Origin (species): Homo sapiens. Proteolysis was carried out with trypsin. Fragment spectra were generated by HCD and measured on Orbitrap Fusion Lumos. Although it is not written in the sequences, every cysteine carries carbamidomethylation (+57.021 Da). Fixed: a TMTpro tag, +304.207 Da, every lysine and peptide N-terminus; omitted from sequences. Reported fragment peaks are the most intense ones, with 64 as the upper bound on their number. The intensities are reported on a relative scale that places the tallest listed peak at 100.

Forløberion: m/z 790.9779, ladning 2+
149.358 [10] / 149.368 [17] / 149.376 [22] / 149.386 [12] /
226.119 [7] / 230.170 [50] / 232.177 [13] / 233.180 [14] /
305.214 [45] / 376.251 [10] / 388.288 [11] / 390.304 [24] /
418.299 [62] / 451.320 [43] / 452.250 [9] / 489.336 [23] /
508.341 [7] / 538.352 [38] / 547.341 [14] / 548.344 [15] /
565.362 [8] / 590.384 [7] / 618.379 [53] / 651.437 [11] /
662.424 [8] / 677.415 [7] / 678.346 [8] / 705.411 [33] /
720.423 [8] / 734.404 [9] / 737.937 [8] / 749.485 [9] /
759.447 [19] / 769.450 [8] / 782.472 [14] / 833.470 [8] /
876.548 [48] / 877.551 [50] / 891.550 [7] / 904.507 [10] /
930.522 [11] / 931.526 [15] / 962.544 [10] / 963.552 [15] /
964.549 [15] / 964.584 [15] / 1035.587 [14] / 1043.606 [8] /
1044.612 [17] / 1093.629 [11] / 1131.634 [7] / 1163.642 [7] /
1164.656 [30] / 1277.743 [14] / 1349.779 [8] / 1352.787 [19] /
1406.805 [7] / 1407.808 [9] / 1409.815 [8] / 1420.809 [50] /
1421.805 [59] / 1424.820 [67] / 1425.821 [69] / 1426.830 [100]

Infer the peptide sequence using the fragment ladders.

Precursor m/z 790.9779 at 2+ works out to 1579.941 Da neutral mass.

y ladder from the C-terminus, baseline water + proton = 19.018:
y1 451.320: +432.302 = K(+304.21)
y2 538.352: +87.032 = S
y3 651.437: +113.085 = L/I
y5 876.548: +225.111 = a gap consistent with P + Q
End of the y ladder to MH+: 704.40 = a stretch of undetermined residues

Stepping through the b ions from the N-terminus, beginning from a proton (1.007):
b1 418.299: +417.292 = L/I with the terminal +304.21
b2 489.336: +71.037 = A
b3 618.379: +129.043 = E
b4 705.411: +87.032 = S
b6 930.522: +225.111 = a gap consistent with P + Q
b7 1043.606: +113.084 = L/I
(MH+ - H2O) less the final b ion: 519.33 = a gap consistent with K(+304.21) + S

From these steps alone: LAES[gap 225.111]LSK. Leu and Ile weigh the same, so both are written L.

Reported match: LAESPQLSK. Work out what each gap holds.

225.111 = PQ (calculated 225.111)
Its calculated mass is 1579.943 Da, and the precursor gives 1579.941.

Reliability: 99%
What each peak is:
451.320 → y1 +K
538.352 → y2 +S
651.437 → y3 +L
876.548 → y5 +PQ
418.299 → b1 +L
489.336 → b2 +A
618.379 → b3 +E
705.411 → b4 +S
930.522 → b6 +PQ
1043.606 → b7 +L
390.304 → a1
590.384 → a3
677.415 → a4
782.472 → precursor-NH3²⁺
305.214 → cleaved tag
877.551 → y5 iso1
Probably mixed in: NSVEVALNK (2+, m/z 791.48): y2 565.362, b4 734.404, y4 749.485, b5 833.470, b6 904.507, b8 1131.634